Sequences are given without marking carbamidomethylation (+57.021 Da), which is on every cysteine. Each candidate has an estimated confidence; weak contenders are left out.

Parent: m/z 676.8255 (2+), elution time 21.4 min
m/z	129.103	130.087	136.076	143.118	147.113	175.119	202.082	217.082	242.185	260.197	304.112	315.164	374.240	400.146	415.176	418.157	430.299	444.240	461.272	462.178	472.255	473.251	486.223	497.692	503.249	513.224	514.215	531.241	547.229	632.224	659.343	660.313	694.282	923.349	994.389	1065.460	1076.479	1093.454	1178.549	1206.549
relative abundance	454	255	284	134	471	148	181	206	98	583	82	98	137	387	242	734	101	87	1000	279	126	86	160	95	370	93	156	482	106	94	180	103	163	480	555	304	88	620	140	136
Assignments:
| m/z | ion |
|---|---|
| 147.113 | y1 +K |
| 260.197 | y2 +I |
| 430.299 | y4 +AV |
| 694.282 | b6 |
| 923.349 | b8 +ND |
| 462.178 | b8(2+) |
| 994.389 | b9 +A |
| 497.692 | b9(2+) |
| 1093.454 | b10 +V |
| 547.229 | b10(2+) |
| 1206.549 | b11 +I |
| 129.103 | y1-18 |
| 130.087 | y1-17 |
| 242.185 | y2-18 |
| 1065.460 | a10 |
| 1178.549 | a11 |
| 136.076 | Imm-Y |
ID: YGRDSDNDAVIK, high, 90%
PTMs: none
Elemental formula: C56H89N17O22
Cleavages seen: 5 of 11
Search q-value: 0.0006
Source protein: UDP-N-acetylmuramate--L-alanine ligase (murC, Q181B7)
Position in protein: 232-243
Organism: Clostridioides difficile

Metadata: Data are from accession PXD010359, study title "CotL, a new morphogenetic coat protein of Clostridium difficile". The sample originates from Clostridioides difficile 630. Sample conditions: strain: 630; material: spores; extract: total spore proteins, urea 8 M. enzyme=trypsin. Instrument: Q Exactive HF, HCD.